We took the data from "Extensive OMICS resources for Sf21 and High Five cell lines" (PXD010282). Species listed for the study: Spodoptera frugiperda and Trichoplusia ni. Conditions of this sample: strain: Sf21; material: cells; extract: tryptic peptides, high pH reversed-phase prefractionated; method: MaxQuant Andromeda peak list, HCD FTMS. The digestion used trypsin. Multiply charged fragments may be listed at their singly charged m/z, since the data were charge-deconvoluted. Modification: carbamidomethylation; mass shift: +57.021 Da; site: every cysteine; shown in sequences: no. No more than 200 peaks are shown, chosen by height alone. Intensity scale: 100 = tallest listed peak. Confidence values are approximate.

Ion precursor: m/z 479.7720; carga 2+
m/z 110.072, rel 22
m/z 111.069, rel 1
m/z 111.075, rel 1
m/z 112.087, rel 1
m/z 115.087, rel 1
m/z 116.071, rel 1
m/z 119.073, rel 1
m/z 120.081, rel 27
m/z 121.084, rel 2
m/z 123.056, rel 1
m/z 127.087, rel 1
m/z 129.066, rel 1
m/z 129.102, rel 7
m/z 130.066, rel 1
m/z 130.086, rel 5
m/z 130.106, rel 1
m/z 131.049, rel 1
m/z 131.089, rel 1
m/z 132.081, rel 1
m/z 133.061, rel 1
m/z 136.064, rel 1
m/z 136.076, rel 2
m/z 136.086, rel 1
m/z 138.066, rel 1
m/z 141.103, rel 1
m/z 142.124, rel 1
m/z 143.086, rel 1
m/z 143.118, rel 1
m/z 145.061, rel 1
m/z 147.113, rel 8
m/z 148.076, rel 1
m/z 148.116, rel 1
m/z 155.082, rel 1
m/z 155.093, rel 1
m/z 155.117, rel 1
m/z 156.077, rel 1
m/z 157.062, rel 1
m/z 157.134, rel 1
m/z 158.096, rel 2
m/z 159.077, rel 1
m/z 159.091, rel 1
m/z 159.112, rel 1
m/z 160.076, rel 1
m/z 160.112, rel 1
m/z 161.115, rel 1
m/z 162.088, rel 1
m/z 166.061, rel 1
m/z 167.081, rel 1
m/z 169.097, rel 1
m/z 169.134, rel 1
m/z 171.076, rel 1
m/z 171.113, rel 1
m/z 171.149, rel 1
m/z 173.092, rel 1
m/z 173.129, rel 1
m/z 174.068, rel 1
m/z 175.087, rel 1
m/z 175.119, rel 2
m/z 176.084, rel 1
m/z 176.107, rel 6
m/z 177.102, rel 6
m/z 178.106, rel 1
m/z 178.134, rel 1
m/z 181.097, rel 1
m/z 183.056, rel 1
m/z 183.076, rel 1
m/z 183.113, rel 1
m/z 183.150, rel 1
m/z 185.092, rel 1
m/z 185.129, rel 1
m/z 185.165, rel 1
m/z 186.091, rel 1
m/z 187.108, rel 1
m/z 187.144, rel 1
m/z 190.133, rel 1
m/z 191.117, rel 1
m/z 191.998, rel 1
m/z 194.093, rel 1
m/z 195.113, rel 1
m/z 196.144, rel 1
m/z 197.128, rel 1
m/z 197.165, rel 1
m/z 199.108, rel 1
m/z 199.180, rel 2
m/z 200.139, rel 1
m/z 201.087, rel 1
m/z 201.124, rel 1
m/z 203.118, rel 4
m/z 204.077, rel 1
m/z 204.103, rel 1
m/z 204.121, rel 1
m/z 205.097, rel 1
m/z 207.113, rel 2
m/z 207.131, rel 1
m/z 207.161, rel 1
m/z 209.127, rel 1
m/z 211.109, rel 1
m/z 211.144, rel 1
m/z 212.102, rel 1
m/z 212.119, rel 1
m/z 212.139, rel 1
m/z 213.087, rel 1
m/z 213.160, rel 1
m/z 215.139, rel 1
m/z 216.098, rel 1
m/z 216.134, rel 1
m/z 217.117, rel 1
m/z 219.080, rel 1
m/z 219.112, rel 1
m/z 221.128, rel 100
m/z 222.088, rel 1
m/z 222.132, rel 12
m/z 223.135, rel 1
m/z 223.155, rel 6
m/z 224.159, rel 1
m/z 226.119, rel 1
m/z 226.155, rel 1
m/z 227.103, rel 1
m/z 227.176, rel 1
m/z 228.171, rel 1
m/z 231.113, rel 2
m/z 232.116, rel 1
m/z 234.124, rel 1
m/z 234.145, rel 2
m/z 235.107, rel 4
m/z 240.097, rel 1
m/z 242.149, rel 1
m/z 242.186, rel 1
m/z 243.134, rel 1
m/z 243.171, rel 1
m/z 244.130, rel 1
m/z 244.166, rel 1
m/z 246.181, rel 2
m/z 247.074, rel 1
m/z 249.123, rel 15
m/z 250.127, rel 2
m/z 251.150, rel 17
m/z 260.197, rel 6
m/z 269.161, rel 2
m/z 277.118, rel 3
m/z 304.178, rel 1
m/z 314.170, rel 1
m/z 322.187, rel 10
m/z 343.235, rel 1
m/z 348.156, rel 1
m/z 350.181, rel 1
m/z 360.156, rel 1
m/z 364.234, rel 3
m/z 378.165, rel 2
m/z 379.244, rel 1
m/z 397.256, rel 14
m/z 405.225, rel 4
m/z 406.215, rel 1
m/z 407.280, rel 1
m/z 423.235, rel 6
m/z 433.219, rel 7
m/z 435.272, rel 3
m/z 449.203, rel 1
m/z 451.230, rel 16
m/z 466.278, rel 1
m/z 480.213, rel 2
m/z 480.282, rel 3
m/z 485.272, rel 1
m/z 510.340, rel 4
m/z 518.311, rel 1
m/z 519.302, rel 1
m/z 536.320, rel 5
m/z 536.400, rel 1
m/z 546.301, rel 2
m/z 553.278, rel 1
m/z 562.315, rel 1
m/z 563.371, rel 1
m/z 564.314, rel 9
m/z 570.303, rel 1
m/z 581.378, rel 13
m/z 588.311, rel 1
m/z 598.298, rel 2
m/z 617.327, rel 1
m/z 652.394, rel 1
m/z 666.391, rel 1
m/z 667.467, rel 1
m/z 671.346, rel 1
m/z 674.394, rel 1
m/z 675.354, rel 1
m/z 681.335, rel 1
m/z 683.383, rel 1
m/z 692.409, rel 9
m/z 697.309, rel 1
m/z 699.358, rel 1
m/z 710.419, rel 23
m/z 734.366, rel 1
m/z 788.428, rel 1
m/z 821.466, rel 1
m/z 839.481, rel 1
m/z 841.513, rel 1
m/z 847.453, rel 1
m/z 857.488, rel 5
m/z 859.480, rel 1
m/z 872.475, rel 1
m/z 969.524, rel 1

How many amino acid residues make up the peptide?
The peptide has 8 residues.

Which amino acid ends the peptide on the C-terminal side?
K = lysine.

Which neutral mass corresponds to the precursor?
Evaluating 2 × (m/z − 1.00728) gives 957.529 Da.

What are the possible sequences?
TFEALHLK - high, 99%

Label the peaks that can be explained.
- 221.13: a2
- 120.08: imm F
- 710.42: y6
- 110.07: imm H
- 251.15: internal LH
- 451.23: internal EALH
- 249.12: b2
- 397.26: y3
- 581.38: y5
- 222.13: a2 13C
- 322.19: internal ALH
- 692.41: y6-H2O
- 147.11: y1
- 129.10: y1-H2O
- 260.20: y2
- 223.16: internal LH-CO
- 130.09: y1-NH3
- 857.49: y7
- 510.34: y4
- 277.12: internal FE
- 435.27: internal ALHL
- 364.23: internal LHL
- 121.08: imm F 13C
- 250.13: b2 13C
- 378.17: b3
- 231.11: b2-H2O
- 379.24: y3-H2O
- 201.09: internal EA
- 348.16: internal FEA
- 111.08: imm H 13C
- 242.19: y2-H2O
- 360.16: b3-H2O
- 157.13: internal AL-CO
- 449.20: b4
- 224.16: internal LH-CO 13C
- 314.17: internal EAL
- 223.14: a2 13C2
- 148.12: y1 13C
- 173.09: internal EA-CO
- 185.13: internal AL
- 183.08: internal EA-H2O
- 681.34: b6-H2O
- 130.11: y1-H2O 13C
- 131.09: y1-NH3 13C
- 839.48: y7-H2O
- 232.12: b2-H2O 13C
- 243.17: y2-NH3

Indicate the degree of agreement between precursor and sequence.
The computed m/z is 479.7715; the error is therefore +1.1 ppm.

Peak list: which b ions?
b2, b3 and b4.

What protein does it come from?
RNA helicase (LOC118263311, A0A2H1VLL7, Spodoptera frugiperda), residues 80 to 87 (other genes whose proteins hold it: 1).